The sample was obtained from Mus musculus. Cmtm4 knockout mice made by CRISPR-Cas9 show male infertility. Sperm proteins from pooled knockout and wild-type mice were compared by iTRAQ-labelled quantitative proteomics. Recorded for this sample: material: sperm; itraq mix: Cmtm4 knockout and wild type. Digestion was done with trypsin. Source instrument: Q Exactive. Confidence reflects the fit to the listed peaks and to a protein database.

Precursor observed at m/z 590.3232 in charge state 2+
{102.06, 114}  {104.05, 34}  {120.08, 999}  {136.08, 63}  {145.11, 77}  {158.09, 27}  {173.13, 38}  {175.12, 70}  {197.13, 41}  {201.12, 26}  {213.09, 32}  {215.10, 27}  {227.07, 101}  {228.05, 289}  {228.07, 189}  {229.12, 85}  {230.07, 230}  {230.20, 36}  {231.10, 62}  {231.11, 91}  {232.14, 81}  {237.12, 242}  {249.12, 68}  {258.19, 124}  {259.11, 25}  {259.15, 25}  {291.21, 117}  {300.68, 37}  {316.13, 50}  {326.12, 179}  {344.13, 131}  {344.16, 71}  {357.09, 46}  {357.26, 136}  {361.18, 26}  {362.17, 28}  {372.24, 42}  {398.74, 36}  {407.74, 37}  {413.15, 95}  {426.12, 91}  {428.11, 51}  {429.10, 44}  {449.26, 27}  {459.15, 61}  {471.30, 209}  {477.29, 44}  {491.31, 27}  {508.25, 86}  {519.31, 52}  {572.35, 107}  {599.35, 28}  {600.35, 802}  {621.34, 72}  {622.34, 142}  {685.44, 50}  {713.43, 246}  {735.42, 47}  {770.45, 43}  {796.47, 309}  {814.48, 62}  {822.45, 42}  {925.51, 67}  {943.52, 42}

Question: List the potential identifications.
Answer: [iTRAQ4plex]-LVNELTEFA (almost certain)

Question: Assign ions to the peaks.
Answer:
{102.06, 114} [immonium E]  {104.05, 34} [n/a]  {120.08, 999} [immonium F]  {136.08, 63} [n/a]  {145.11, 77} [cleaved tag]  {158.09, 27} [n/a]  {173.13, 38} [n/a]  {175.12, 70} [n/a]  {197.13, 41} [n/a]  {201.12, 26} [n/a]  {213.09, 32} [internal TE-H2O]  {215.10, 27} [n/a]  {227.07, 101} [n/a]  {228.05, 289} [n/a]  {228.07, 189} [n/a]  {229.12, 85} [n/a]  {230.07, 230} [n/a]  {230.20, 36} [a1]  {231.10, 62} [internal TE]  {231.11, 91} [n/a]  {232.14, 81} [n/a]  {237.12, 242} [y2]  {249.12, 68} [n/a]  {258.19, 124} [b1]  {259.11, 25} [n/a]  {259.15, 25} [n/a]  {291.21, 117} [n/a]  {300.68, 37} [n/a]  {316.13, 50} [n/a]  {326.12, 179} [n/a]  {344.13, 131} [n/a]  {344.16, 71} [n/a]  {357.09, 46} [n/a]  {357.26, 136} [b2]  {361.18, 26} [n/a]  {362.17, 28} [n/a]  {372.24, 42} [n/a]  {398.74, 36} [n/a]  {407.74, 37} [n/a]  {413.15, 95} [n/a]  {426.12, 91} [n/a]  {428.11, 51} [n/a]  {429.10, 44} [n/a]  {449.26, 27} [n/a]  {459.15, 61} [n/a]  {471.30, 209} [b3]  {477.29, 44} [n/a]  {491.31, 27} [n/a]  {508.25, 86} [n/a]  {519.31, 52} [n/a]  {572.35, 107} [a4]  {599.35, 28} [n/a]  {600.35, 802} [b4]  {621.34, 72} [n/a]  {622.34, 142} [n/a]  {685.44, 50} [a5]  {713.43, 246} [b5]  {735.42, 47} [n/a]  {770.45, 43} [n/a]  {796.47, 309} [b6-H2O]  {814.48, 62} [b6]  {822.45, 42} [n/a]  {925.51, 67} [b7-H2O]  {943.52, 42} [b7]

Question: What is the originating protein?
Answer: Albumin (ALB, P02769, Bos taurus), residues 66 to 74.

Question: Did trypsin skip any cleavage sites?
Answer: Zero.